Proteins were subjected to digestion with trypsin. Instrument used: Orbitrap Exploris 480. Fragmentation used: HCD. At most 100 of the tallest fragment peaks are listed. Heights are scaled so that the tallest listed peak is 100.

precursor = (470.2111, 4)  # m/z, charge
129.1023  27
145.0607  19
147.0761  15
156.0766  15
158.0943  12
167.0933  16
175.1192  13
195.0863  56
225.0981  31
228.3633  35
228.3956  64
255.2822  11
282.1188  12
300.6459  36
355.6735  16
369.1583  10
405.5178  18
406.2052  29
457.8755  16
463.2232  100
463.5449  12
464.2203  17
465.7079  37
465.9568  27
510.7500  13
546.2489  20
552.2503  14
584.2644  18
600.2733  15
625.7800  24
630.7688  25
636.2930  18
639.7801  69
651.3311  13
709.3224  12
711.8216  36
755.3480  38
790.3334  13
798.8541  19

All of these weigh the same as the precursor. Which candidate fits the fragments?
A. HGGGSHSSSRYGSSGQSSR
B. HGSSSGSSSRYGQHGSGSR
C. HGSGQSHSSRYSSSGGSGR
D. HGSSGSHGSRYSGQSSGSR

Result: B, HGSSSGSSSRYGQHGSGSR.

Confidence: firm
Peak assignments: y5 463.22, b13++ 639.78, b2 195.09, y15++ 755.35, b10++ 465.71, y6++ 300.65, y14++ 711.82, y4 406.21, precursor-NH3++++ 465.96, b13-H2O++ 630.77, internal-GS 145.06, y16++ 798.85, y7-H2O++ 355.67, a2 167.09, y6 600.27, y16-NH3++ 790.33, y1 175.12, y1-NH3 158.09, b3 282.12, b4 369.16